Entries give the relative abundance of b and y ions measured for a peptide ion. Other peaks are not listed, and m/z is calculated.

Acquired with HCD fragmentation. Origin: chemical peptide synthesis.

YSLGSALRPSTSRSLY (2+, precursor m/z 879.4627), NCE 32
182.081 100 y1
251.103 250 b2
295.165 60 y2
421.208 30 b4
455.735 20 y8 2+
508.240 30 b5
533.786 40 y9 2+
538.298 20 y4
579.277 50 b6
590.328 50 y10 2+
625.330 40 y5
625.846 30 y11 2+
669.362 30 y12 2+
688.868 360 b13 2+
692.361 30 b7
697.873 60 y13 2+
726.378 30 y6
732.384 170 b14 2+
754.415 70 y14 2+
788.926 190 b15 2+
797.931 999 y15 2+
813.410 40 y7
848.462 320 b8
910.463 699 y8
1032.547 30 b10
1133.595 20 b11
1220.627 20 b12

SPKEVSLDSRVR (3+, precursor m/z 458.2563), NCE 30
157.097 136 b3 2+
175.119 45 y1
185.092 91 b2
259.164 999 y4 2+
313.187 45 b3
416.735 91 y7 2+
442.230 45 b4
466.270 272 y8 2+
517.320 23 y4
530.791 590 y9 2+
541.298 45 b5
594.838 568 y10 2+
643.365 68 y11 2+
856.441 68 b8

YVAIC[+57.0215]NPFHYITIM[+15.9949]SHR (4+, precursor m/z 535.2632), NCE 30
175.119 120 y1
263.139 440 b2
273.626 50 y4 2+
312.178 40 y2
330.168 20 y5 2+
334.176 120 b3
380.692 20 y6 2+
399.210 160 y3
473.240 20 y11 3+
546.245 210 y4
551.761 10 b9 2+
564.598 100 y13 3+
587.295 190 y9 2+
602.292 60 y14 3+
625.971 20 y15 3+
659.329 140 y5
660.830 50 y10 2+
709.356 539 y11 2+
740.358 10 b12 2+
760.377 280 y6
766.377 300 y12 2+
846.393 999 y13 2+
873.461 180 y7
902.935 80 y14 2+
938.453 50 y15 2+
1036.524 190 y8
1173.583 80 y9
1417.704 10 y11

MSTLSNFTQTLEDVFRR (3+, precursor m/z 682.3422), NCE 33
175.119 130 y1
219.080 100 b2
289.182 30 y4 2+
320.127 50 b3
346.696 20 y5 2+
518.283 70 y8 2+
577.357 110 y4
582.312 60 y9 2+
632.836 190 y10 2+
692.384 40 y5
706.370 150 y11 2+
763.392 220 y12 2+
806.908 999 y13 2+
863.450 390 y14 2+
913.973 450 y15 2+
957.489 500 y16 2+
1035.558 20 y8

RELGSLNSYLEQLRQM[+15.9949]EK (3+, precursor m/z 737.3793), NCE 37
147.113 539 y1
212.099 79 y3 2+
276.155 63 y2
385.711 95 b7 2+
399.235 111 b3
429.227 412 b8 2+
456.257 127 b4
543.289 602 b5
567.301 63 b10 2+
656.373 634 b6
707.350 111 y5
770.416 634 b7
820.435 79 y6
830.444 333 b14 2+
857.448 999 b8
894.474 159 b15 2+
948.493 206 y7
1020.511 666 b9
1077.536 270 y8
1133.595 127 b10
1190.620 159 y9
1262.638 143 b11

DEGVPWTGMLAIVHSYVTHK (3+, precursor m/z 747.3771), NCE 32
147.113 30 y1
245.077 549 b2
284.172 60 y2
302.098 999 b3
385.219 70 y3
401.167 110 b4
436.225 10 y7 2+
484.288 30 y4
647.351 30 y5
728.392 50 y13 2+
734.383 120 y6
778.916 170 y14 2+
871.442 190 y7
871.956 90 y15 2+
920.482 539 y16 2+
970.510 180 y8
998.527 20 y18 2+
1083.595 100 y9
1154.632 160 y10
1267.716 100 y11
1398.756 10 y12
1455.778 70 y13
1556.825 90 y14

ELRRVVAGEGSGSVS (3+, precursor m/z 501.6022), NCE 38
106.050 579 y1
205.118 102 y2
377.240 23 b6 2+
412.759 23 b7 2+
441.269 102 b8 2+
505.791 295 b9 2+
534.301 318 b10 2+
577.817 204 b11 2+
606.328 806 b12 2+
649.844 999 b13 2+
699.378 57 b14 2+
1298.681 11 b13

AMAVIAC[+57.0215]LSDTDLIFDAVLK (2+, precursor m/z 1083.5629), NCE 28
147.113 180 y1
203.085 320 b2
260.197 280 y2
274.122 959 b3
373.190 999 b4
430.302 170 y4
486.274 300 b5
545.329 100 y5
557.312 260 b6
692.398 280 y6
717.342 210 b7
805.482 80 y7
830.426 80 b8
1134.641 70 y10
1249.667 100 y11
1336.699 430 y12
1449.784 90 y13
1609.814 100 y14

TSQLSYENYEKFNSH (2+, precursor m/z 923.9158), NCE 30
156.077 539 y1
189.087 90 b2
243.109 250 y2
317.146 450 b3
357.152 150 y3
430.230 210 b4
504.220 210 y4
517.262 80 b5
632.315 230 y5
665.789 50 y10 2+
709.305 140 y11 2+
761.358 160 y6
765.847 80 y12 2+
873.392 70 y14 2+
924.421 999 y7
1038.464 230 y8
1167.506 260 y9
1330.570 250 y10
1417.602 470 y11
1530.686 90 y12